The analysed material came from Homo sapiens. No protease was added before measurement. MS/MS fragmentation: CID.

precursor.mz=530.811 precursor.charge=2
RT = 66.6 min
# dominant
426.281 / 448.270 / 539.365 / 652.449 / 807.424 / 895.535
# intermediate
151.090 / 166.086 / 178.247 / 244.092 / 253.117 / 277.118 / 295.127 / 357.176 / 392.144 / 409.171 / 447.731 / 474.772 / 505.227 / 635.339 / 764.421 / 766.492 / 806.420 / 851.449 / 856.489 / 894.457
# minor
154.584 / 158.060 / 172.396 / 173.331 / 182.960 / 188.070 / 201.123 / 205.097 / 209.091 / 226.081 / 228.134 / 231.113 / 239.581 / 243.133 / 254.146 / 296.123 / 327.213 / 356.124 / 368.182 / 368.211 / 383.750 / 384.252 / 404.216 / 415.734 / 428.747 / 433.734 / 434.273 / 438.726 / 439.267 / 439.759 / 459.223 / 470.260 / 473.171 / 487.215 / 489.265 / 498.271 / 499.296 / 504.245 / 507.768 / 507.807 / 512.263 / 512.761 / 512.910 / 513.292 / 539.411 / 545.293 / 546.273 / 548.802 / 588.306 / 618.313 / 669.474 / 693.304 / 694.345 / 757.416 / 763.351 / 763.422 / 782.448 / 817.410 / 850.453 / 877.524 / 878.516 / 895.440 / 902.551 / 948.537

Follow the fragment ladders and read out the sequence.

The precursor's neutral mass is 1059.607 Da, given m/z 530.811 and charge 2+.

For the y series, read from the C-terminus and start from water plus a proton (19.018):
y1 166.086: +147.068 = F
y2 295.127: +129.041 = E
y3 409.171: +114.044 = N
y5 635.339: +226.168 = maybe L/I + L/I
What remains between the final y ion and the whole peptide (MH+)? 425.28 = a stretch of undetermined residues

b series, reading in from the N-terminus, initial value a proton (1.007):
b? 327.213: +326.206 = a stretch of undetermined residues
b? 426.281: +99.068 = V
b? 539.365: +113.084 = L/I
b? 652.449: +113.084 = L/I
b? 766.492: +114.043 = N
b? 895.535: +129.043 = E
From the final b ion to the whole peptide (MH+ minus water): 147.07 = F

These singly charged ions give only part of the sequence: <326.206>VLLNEF. Mass does not tell L from I, so L stands for either.

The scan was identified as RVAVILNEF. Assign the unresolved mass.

- RVA: calculated 326.207, observed 326.206
Calculated mass 1059.608 Da; observed 1059.607 Da.

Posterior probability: 99%
Matched peaks: 166.09: y1, 226.08: internal NE-H2O, 228.13: internal LN, 244.09: internal NE, 277.12: y2-H2O, 295.13: y2, 327.21: b3, 357.18: internal LNE, 383.75: b7^2, 392.14: y3-NH3, 409.17: y3, 426.28: b4, 439.27: b8-H2O^2, 439.76: b8-NH3^2, 448.27: b8^2, 470.26: internal ILNE, 504.25: y4-H2O, 505.23: y4-NH3, 539.37: b5, 618.31: y5-NH3, 635.34: y5, 652.45: b6, 766.49: b7, 877.52: b8-H2O, 878.52: b8-NH3, 895.54: b8